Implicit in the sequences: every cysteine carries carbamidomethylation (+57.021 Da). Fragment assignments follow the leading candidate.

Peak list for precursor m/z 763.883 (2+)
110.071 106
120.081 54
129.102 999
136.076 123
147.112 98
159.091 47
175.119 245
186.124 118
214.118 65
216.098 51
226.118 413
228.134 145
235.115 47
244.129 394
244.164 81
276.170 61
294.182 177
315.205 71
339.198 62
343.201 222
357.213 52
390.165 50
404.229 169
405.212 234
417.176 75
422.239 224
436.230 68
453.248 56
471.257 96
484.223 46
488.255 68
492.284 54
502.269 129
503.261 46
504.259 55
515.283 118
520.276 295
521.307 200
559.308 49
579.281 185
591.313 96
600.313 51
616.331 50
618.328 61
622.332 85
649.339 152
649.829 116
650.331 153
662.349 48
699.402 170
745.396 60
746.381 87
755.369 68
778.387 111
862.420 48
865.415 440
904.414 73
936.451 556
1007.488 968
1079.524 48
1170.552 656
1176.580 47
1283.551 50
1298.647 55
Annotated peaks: y1 +R (175.119), y3 +FN (436.230), y5 +NV (649.339), y6 +E (778.387), y7 +S (865.415), y8 +A (936.451), y9 +A (1007.488), y10 +Y (1170.552), y11 +K (1298.647), y11 2+ (649.829), b3 +LDK (357.213), b4 +Y (520.276), b5 +A (591.313), b6 +A (662.349), b4-H2O (502.269), a4 (492.284), p-NH3 2+ (755.369), int. NV-CO (186.124), int. NV (214.118), int. DK (244.129), immonium F (120.081), immonium Y (136.076), y11 2+ isotope (650.331)
First choice: LDKYAASENVFNR - 0.99
Modifications: none | Formula: C67H103N19O22 | Calculated monoisotopic mass: 1525.7525 Da | Bond coverage: 9 of 12 | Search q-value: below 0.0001 | Taxon: Mus musculus | Residues whose order the peaks leave open: L1-D2, N9-V10, F11-N12

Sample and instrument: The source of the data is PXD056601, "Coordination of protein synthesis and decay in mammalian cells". Material from Mus musculus was analysed. The digesting enzyme was trypsin. Measured on Orbitrap Exploris 480 (HCD).